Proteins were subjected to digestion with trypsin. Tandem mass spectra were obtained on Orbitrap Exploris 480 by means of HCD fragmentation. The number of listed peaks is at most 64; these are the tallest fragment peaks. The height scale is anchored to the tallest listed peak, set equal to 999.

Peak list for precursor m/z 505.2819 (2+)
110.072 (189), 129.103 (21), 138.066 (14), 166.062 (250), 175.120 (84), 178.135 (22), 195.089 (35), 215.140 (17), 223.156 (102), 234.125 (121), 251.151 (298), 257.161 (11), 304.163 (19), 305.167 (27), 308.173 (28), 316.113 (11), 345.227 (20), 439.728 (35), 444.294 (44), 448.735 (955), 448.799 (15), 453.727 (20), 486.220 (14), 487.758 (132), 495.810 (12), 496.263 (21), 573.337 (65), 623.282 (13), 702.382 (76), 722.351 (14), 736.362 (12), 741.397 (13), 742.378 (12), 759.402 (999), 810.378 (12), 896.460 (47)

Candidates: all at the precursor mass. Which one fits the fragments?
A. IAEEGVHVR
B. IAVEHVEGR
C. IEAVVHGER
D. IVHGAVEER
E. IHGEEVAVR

Best fit: E
b and y ions that find a matching peak: 4 for A, 3 for B, 4 for C, 4 for D and 11 for E.

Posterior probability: 90%
Peak assignments:
imm H 110.072
y1 175.120
HG internal 195.089
a2 223.156
b2 251.151
y2-NH3 257.161
b3 308.173
GEE internal 316.113
y3 345.227
y8-H2O++ 439.728
y4 444.294
y8++ 448.735
y5 573.337
y6 702.382
b7 736.362
y7-H2O 741.397
y7-NH3 742.378
y7 759.402
y8 896.460